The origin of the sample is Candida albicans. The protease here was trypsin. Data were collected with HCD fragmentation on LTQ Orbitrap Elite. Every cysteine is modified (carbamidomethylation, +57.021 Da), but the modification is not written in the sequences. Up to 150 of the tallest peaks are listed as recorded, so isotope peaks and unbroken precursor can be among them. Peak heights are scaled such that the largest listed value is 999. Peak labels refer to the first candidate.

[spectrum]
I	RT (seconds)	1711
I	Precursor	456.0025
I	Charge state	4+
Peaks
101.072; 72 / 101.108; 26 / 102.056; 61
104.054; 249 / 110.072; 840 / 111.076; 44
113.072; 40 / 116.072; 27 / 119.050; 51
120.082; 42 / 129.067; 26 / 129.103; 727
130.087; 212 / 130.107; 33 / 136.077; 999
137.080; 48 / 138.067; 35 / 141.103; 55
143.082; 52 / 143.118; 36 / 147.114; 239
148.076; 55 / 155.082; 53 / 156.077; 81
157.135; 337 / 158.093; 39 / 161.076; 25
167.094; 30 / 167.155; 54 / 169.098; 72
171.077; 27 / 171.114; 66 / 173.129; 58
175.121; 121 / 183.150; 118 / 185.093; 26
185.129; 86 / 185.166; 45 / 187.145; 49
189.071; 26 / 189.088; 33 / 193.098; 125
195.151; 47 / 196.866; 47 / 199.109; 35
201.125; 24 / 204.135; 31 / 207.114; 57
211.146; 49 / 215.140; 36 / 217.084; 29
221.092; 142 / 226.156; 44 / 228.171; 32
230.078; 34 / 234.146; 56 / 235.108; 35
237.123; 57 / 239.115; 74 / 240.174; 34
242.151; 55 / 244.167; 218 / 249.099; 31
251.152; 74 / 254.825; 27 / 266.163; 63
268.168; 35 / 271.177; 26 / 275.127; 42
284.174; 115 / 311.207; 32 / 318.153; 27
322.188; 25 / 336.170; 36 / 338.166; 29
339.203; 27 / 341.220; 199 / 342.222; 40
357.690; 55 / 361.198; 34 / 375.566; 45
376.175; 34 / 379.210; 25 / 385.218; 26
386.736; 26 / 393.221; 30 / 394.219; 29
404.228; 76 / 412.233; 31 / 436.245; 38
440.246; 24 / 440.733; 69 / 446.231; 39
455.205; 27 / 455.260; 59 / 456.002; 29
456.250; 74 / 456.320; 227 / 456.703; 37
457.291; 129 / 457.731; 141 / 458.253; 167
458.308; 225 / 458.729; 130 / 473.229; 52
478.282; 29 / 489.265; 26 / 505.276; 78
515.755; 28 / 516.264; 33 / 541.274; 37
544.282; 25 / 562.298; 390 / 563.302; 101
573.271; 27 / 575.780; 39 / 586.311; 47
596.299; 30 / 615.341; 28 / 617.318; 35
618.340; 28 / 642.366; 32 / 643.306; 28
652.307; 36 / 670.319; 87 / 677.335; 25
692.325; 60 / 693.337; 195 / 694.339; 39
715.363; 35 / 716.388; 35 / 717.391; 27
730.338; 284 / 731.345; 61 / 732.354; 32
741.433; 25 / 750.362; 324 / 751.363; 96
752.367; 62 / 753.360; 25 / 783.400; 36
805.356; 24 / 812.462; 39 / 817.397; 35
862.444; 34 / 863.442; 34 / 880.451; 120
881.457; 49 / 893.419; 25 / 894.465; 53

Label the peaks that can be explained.
y1 +K 147.114
y2 +H 284.174
y3 +Q 412.233
y4 +E 541.274
y5 +E 670.319
y6 +I 783.400
y7 +P 880.451
y7++ 440.733
y10++ +QVK 618.340
b2 +PT 199.109
b3 +H 336.170
b4 +H 473.229
b5 +L 586.311
b6++ +Q 357.690
y1-H2O 129.103
y1-NH3 130.087
y2-H2O 266.163
y3-H2O 394.219
y5-H2O 652.307
y7-H2O 862.444
a2 171.114
precursor++++ 456.002
LQV internal 341.220
THH internal 376.175
HLQ internal 379.210
HLQV internal 478.282
immonium Q 101.072
immonium K 101.108
immonium E 102.056
immonium H 110.072
immonium H isotope 111.076
y1-H2O isotope 130.107
LQV internal isotope 342.222
y7-H2O isotope 863.442
y7 isotope 881.457

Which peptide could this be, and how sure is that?
1. PTHHLQVKPIEEQHK (99%)

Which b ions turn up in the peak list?
b2, b3, b4, b5 and b6.

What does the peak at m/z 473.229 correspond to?
The peak at m/z 473.229 belongs to b4, i.e. the first 4 residues (PTHH), charge 1+.

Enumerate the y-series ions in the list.
y1, y2, y3, y4, y5, y6, y7 and y10.